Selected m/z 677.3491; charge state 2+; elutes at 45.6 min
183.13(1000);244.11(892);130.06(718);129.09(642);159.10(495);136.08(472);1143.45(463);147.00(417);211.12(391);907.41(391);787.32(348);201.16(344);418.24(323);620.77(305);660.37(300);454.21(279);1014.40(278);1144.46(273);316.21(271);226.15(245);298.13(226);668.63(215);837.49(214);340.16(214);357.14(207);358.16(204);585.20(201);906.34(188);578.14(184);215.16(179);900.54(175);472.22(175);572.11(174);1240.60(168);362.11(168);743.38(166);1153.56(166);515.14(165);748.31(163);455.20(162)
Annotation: 129.09 = y1-H2O | 130.06 = y1-NH3 | 147.00 = y1 | 183.13 = a2 | 211.12 = b2 | 226.15 = y2-H2O | 244.11 = y2 | 340.16 = b3 | 357.14 = y3 | 454.21 = b4 | 572.11 = y10^2 | 668.63 = precursor-H2O^2 | 787.32 = y7 | 900.54 = y8 | 1014.40 = y9 | 1143.45 = y10 | 1144.46 = y10 M+1
Call: PLENLDEEGLPK, 98%
Modifications: none; Calculated monoisotopic mass: 1352.6824 Da; Bonds covered: 7 of 11

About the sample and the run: The biological source of the sample is Xenopus laevis. Experimental condition: material: egg extract; extract: biotinylated H3.3 N-terminal tail peptide pull-down, streptavidin beads. The peptides come from proteins digested with trypsin. The mass spectrometer used was Orbitrap Fusion, with HCD as the fragmentation method. Fragment tolerance: 0.5 m/z.